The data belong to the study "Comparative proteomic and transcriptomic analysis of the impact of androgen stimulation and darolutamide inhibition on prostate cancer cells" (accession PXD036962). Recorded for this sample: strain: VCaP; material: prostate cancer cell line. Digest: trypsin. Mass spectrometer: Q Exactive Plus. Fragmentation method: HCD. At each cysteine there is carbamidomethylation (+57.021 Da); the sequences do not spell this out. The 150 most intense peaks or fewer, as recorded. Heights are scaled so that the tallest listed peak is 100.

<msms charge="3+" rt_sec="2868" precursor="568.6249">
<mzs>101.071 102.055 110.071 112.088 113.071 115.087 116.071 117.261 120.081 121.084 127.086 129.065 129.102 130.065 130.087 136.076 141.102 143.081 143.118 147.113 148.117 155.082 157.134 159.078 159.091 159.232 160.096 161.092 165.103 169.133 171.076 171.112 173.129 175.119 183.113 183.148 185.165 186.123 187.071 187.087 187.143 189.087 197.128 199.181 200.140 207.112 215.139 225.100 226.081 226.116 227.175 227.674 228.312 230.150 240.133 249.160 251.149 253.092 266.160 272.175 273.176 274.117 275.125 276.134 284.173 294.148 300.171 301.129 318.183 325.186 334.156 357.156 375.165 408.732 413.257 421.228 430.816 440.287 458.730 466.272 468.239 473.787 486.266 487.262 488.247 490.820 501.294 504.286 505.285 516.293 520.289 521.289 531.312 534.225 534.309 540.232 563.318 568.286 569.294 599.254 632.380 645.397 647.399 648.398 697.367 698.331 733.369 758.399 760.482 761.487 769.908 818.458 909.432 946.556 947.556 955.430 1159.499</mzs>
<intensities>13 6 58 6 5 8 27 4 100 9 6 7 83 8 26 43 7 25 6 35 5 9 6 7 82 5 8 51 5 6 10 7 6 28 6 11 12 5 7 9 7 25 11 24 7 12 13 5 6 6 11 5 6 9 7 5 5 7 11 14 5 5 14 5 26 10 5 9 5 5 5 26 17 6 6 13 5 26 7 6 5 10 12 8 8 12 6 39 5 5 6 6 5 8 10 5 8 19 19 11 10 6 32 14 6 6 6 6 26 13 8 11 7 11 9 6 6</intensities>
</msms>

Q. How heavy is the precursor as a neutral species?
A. 1702.853 Da, the result of (m/z minus 1.00728) times 3.

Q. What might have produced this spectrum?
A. TSFQDHAVWKPLM[+15.9949]K
Certainty: confident

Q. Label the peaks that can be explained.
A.
  101.071 Imm-Q
  110.071 Imm-H
  120.081 Imm-F
  121.084 Imm-F isotope
  129.102 y_1-H2O
  130.087 y_1-NH3
  147.113 y_1
  148.117 y_1 isotope
  159.091 Imm-W
  160.096 Imm-W isotope
  161.092 a_2
  171.076 b_2-H2O
  189.087 b_2
  230.150 y_2-CH4SO
  294.148 y_2
  440.287 y_4-CH4SO
  486.266 y_8-NH3++
  487.262 y_4-NH3
  504.286 y_4
  505.285 y_4 isotope
  531.312 y_9-CH4SO++
  563.318 y_9++
  632.380 y_5
  758.399 y_12++
  818.458 y_6
Likely interfering peptide: STWLILHHK/2 at m/z 567.82, with y_2 284.173, b_3 375.165, y_3 421.228, b_4 488.247, y_5 647.399, y_6 760.482, y_7 946.556